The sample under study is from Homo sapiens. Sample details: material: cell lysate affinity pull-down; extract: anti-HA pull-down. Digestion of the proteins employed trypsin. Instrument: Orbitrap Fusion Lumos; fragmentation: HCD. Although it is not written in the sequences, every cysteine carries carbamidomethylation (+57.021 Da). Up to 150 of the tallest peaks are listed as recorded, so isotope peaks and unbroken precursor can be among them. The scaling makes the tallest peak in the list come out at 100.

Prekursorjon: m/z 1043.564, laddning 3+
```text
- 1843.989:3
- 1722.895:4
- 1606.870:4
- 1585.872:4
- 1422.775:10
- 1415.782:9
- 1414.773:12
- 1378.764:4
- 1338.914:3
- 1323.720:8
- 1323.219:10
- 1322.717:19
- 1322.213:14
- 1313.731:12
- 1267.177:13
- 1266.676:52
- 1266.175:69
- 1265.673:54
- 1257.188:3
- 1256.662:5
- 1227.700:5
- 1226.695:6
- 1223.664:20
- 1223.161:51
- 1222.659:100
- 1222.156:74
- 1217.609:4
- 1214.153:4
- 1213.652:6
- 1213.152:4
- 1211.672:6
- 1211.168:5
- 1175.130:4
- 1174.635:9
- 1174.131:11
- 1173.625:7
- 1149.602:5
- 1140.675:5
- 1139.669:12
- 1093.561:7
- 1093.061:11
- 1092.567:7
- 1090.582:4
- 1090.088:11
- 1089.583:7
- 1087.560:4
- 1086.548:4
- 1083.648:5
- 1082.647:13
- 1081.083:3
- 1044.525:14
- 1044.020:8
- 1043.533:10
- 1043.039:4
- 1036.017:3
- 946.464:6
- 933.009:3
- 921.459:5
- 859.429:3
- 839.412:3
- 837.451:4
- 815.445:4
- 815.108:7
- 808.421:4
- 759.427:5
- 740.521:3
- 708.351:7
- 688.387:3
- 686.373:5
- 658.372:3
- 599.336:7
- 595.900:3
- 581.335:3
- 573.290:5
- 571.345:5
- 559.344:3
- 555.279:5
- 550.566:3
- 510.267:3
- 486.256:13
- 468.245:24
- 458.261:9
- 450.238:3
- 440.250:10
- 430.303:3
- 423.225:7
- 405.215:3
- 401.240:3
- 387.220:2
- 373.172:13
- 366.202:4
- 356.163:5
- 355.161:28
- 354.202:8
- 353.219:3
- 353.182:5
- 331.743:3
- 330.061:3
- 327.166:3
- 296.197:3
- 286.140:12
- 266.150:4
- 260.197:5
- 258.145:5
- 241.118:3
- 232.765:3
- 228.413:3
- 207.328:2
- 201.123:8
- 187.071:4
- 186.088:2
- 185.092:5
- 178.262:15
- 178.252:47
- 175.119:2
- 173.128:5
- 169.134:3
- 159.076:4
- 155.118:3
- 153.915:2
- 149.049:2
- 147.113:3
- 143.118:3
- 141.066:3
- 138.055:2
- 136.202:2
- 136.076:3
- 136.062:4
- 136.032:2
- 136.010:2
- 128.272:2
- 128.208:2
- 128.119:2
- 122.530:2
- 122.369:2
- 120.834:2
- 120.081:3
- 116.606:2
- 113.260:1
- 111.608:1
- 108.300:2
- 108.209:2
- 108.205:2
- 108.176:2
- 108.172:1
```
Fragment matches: 147.11 -> y1 +K, 260.20 -> y2 +L, 430.30 -> y4 +AV, 559.34 -> y5 +E, 688.39 -> y6 +E, 759.43 -> y7 +A, 1082.65 -> y10 +PIL, 1139.67 -> y11 +G, 1226.70 -> y12 +S, 1313.73 -> y13 +S, 1414.77 -> y14 +T, 1089.58 -> y21 2+, 1173.63 -> y23 2+ +PA, 1222.16 -> y24 2+ +P, 1265.67 -> y25 2+ +S, 1322.21 -> y26 2+ +I, 1378.76 -> y27 2+ +L, 286.14 -> b3 +DGI, 373.17 -> b4 +S, 486.26 -> b5 +L, 599.34 -> b6 +I, 686.37 -> b7 +S, 1081.08 -> y21-NH3 2+, 1213.15 -> y24-H2O 2+, 1213.65 -> y24-NH3 2+, 1256.66 -> y25-H2O 2+, 355.16 -> b4-H2O, 468.25 -> b5-H2O, 581.34 -> b6-H2O, 258.15 -> a3, 458.26 -> a5, 571.35 -> a6, 658.37 -> a7, 173.13 -> internal IS-CO, 185.09 -> internal SP, 201.12 -> internal IS, 266.15 -> internal PPA, 353.18 -> internal SPPA, 401.24 -> internal SLIS, 510.27 -> internal PPAPF, 120.08 -> imm(F), 356.16 -> b4-H2O M+1, 1083.65 -> y10 M+1, 1090.09 -> y21 2+ M+1, 1090.58 -> y21 2+ M+2, 1140.68 -> y11 M+1, 1174.13 -> y23 2+ M+1, 1174.64 -> y23 2+ M+2, 1175.13 -> y23 2+ M+3, 1214.15 -> y24-NH3 2+ M+1, 1222.66 -> y24 2+ M+1, 1223.16 -> y24 2+ M+2, 1223.66 -> y24 2+ M+3, 1227.70 -> y12 M+1, 1266.18 -> y25 2+ M+1, 1266.68 -> y25 2+ M+2, 1267.18 -> y25 2+ M+3, 1322.72 -> y26 2+ M+1, 1323.22 -> y26 2+ M+2, 1323.72 -> y26 2+ M+3, 1415.78 -> y14 M+1
Interpretation: DGISLISPPAPFLVDAVTSSGPILAEEAVLK plus a sodium ion in place of a proton (+21.982 Da), site not determined
Certainty: very likely
Organism: Homo sapiens